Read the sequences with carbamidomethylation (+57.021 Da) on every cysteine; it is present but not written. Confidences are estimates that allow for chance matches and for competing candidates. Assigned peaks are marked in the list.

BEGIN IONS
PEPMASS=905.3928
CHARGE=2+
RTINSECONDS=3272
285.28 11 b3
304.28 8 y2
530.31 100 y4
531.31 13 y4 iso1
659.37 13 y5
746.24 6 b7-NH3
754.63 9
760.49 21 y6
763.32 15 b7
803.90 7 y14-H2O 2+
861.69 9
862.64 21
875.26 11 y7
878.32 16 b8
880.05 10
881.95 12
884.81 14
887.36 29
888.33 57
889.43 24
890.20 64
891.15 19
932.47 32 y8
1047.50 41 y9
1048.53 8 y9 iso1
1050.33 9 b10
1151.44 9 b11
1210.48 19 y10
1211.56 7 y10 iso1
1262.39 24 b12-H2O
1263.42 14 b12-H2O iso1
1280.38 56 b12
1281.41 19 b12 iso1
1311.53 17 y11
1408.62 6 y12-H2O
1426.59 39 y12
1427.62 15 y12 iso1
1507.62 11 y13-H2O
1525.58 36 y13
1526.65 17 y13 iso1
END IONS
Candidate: NAVVDTYDGDTEPEER 99%
Calculated mass: 1808.7701 Da | Error: +0.5 ppm | Bond coverage: 11 of 15 | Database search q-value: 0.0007 | Source protein: ATP-dependent helicase HRQ1 (HRQ1, Q05549) | Protein's organism: Saccharomyces cerevisiae | Precursor neutral mass: 1808.771 Da | Stretches of unproven order: N1-V3, P13-E14, E15-R16

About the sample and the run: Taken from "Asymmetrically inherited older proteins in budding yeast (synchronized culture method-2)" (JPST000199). The specimen is from Saccharomyces cerevisiae. Experimental condition: run type: fraction series; material: daughter cells; time: one synchronized cell cycle from virgin G1 cells; fraction: 1. The enzyme used for digestion was trypsin. The mass spectrometer was LTQ Orbitrap. Fragment m/z values are accurate only to about 0.5.